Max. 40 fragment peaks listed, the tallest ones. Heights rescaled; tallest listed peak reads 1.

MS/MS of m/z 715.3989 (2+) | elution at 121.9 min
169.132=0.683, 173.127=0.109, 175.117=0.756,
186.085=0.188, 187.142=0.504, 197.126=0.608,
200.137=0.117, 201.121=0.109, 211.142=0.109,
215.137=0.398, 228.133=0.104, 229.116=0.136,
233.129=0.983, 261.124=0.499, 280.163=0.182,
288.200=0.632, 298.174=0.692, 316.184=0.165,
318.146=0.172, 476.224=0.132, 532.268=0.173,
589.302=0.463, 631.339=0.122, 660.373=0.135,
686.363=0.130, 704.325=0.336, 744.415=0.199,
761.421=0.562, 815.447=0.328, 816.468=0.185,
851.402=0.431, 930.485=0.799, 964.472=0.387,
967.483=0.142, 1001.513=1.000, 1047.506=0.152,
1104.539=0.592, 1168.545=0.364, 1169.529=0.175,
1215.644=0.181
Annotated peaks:
175.117	y1
288.200	y2
532.268	y4
631.339	y5
744.415	y6
815.447	y7
930.485	y8
1001.513	y9
1215.644	y11
215.137	b2
316.184	b3
686.363	b7
197.126	b2-H2O
298.174	b3-H2O
187.142	a2
201.121	int VE-CO
229.116	int VE
Peptide: LTTLADALVEDLR
Probability: 99%
Other candidates: nothing close
Mods: none; Backbone bonds with an ion: 10 of 12; Order not fixed by the main ion series: L1-T2, E10-D11

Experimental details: Protease: trypsin. Acquisition was done on Q Exactive.